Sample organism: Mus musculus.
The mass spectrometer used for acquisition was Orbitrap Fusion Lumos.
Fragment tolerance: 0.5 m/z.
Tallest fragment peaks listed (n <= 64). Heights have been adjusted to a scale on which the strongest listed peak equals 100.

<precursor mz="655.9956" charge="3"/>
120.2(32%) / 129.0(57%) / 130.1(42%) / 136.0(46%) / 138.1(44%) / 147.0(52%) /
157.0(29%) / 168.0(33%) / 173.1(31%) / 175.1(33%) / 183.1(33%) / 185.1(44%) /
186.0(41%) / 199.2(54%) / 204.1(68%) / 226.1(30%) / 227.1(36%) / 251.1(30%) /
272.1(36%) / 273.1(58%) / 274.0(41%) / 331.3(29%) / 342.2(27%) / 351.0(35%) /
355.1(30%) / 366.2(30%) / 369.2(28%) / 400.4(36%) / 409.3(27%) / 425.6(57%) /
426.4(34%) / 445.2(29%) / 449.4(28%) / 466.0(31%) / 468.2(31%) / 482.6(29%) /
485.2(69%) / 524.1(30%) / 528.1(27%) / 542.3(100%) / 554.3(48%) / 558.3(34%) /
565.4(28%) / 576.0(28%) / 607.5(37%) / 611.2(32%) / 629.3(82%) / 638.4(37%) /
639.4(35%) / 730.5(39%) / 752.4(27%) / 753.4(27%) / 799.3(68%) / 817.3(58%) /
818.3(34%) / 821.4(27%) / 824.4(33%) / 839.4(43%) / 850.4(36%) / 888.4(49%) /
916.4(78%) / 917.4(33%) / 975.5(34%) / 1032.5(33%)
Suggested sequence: M(+15.99)ERPSISVISPTS(+79.97)PGALK
Est. probability: 95%
Mods: oxidation on M1 and phosphorylation on S13
Chemical formula: C81H141N22O30PS
Error: +0.4 ppm
Share of listed intensity explained: 24%
Cleavages seen: 7 of 17
Measured neutral mass: 1964.965 Da
Marked peaks: 147.0 [y1]; 331.3 [y3]; 485.2 [y5]; 850.4 [y8]; 817.3 [b7]; 409.3 [b7(2+)]; 916.4 [b8]; 607.5 [b11(2+)]; 129.0 [y1-18]; 554.3 [y6-98]; 752.4 [y8-98]; 799.3 [b7-18]; 917.4 [b8 isotope]